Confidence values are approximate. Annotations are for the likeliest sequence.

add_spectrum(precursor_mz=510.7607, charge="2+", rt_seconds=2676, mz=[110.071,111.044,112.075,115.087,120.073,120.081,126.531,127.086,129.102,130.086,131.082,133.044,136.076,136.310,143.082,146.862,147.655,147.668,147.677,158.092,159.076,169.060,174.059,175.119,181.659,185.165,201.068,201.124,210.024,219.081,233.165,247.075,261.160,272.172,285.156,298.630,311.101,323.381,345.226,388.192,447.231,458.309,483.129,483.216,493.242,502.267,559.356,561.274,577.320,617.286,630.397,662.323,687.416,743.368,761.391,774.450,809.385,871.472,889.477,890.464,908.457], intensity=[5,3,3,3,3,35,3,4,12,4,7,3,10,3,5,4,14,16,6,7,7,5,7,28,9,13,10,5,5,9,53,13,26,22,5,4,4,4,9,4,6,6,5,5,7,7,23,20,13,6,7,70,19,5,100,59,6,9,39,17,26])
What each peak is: y1 +R 175.119, y3 +AV 345.226, y4 +I 458.309, y5 +T 559.356, y6 +A 630.397, y7 +G 687.416, y8 +S 774.450, y9 +D 889.477, b2 +MD 247.075, y1-NH3 158.092, y9-H2O 871.472, a2 219.081
Top hit: MDSGATIAVR
Certainty: near certain, 99%
Runners-up: none in contention
Mods: none | Chemical formula: C41H73N13O15S | Calculated mass: 1019.5070 Da | Precursor error: -0.1 ppm | Cleavages seen: 8 of 9 | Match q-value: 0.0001 | From protein: Probable 5-oxoprolinase OplA (5-oxo-L-prolinase) (Pyroglutamase) (5-OPASE) (oplA, P95223) | Location: 935-944 | Taxon: Mycobacterium tuberculosis | Order not shown by the fragments: A8-V9

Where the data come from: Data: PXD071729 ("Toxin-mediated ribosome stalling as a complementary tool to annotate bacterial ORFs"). Species: Mycobacterium tuberculosis H37Rv. Proteins were digested with trypsin. Analysis was carried out on Orbitrap Eclipse.